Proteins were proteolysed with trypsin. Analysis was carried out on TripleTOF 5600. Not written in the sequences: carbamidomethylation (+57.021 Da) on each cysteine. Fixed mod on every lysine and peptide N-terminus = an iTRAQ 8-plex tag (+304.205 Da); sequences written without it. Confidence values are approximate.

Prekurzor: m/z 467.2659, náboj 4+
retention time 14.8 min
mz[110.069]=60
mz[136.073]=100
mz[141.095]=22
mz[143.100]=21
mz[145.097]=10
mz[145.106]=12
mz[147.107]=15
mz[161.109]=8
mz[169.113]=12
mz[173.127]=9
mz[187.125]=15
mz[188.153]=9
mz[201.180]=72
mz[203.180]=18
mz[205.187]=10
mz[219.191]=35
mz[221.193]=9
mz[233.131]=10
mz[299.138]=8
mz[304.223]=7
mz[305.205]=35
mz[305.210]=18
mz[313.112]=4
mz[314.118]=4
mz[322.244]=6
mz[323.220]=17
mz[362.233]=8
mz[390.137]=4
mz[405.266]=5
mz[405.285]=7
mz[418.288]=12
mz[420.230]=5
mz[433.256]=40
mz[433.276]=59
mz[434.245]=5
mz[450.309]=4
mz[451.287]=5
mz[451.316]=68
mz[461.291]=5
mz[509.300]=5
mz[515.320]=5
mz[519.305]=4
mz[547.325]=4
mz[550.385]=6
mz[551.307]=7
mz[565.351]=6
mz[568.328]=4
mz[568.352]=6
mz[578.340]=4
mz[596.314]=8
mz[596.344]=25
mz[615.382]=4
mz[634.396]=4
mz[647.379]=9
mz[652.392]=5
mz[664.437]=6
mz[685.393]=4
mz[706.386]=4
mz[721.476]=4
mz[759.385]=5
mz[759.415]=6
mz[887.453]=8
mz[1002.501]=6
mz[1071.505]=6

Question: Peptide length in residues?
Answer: 10 amino acid residues.

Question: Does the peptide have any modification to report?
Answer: None to report.

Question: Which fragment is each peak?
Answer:
  451.316 y1 +K
  550.385 y2 +V
  664.437 y3 +N
  433.276 b1 +Q
  596.344 b2 +Y
  759.385 b3 +Y
  887.453 b4 +Q
  1002.501 b5 +D
  1071.505 b6-H2O
  136.073 Imm-Y

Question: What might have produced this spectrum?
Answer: QYYQDSLNVK
Confidence in the match: 0.99

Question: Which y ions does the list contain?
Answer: y1, y2 and y3.

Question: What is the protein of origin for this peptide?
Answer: Serine protease (Ahy_B09g099666, A0A444XVD8), residues 154 to 163 (shared; other genes: 2).